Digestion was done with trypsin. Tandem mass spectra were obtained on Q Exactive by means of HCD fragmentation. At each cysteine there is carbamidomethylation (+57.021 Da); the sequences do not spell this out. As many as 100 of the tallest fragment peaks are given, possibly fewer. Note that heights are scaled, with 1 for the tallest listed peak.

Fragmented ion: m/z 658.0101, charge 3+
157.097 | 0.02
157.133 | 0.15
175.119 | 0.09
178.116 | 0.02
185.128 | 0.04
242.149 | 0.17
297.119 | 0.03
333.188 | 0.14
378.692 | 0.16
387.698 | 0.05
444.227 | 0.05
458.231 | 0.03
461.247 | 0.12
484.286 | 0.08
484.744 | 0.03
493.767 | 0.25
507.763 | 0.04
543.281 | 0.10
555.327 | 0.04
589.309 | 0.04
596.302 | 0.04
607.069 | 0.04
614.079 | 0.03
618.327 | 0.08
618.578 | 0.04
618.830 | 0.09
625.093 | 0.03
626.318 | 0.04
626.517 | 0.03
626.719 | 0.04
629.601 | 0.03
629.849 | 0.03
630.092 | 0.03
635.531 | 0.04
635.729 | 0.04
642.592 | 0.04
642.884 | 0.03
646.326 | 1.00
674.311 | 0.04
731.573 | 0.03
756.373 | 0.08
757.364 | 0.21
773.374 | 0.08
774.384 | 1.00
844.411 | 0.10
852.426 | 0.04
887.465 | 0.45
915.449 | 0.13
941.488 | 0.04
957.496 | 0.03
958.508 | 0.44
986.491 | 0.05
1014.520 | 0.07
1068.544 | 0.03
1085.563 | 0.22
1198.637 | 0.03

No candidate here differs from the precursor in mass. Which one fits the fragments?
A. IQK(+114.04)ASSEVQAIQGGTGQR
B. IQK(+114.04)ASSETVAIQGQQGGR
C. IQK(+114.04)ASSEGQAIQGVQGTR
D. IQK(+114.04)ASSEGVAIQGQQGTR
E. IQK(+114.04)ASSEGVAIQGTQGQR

Choice D, IQK(+114.04)ASSEGVAIQGQQGTR.

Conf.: 0.99
Explained peaks: 157.097 -> int(GV); 157.133 -> int(AI-CO); 175.119 -> y1; 185.128 -> int(AI); 242.149 -> b2; 333.188 -> y3; 378.692 -> y7-H2O++; 387.698 -> y7++; 444.227 -> y4-NH3; 458.231 -> b8++; 461.247 -> y4; 484.286 -> b3; 507.763 -> b9++; 543.281 -> b10++; 555.327 -> b4; 589.309 -> y5; 646.326 -> y6; 756.373 -> y7-H2O; 757.364 -> y7-NH3; 774.384 -> y7; 887.465 -> y8; 915.449 -> b8; 941.488 -> y9-NH3; 958.508 -> y9; 1014.520 -> b9; 1068.544 -> b10-NH3; 1085.563 -> b10; 1198.637 -> b11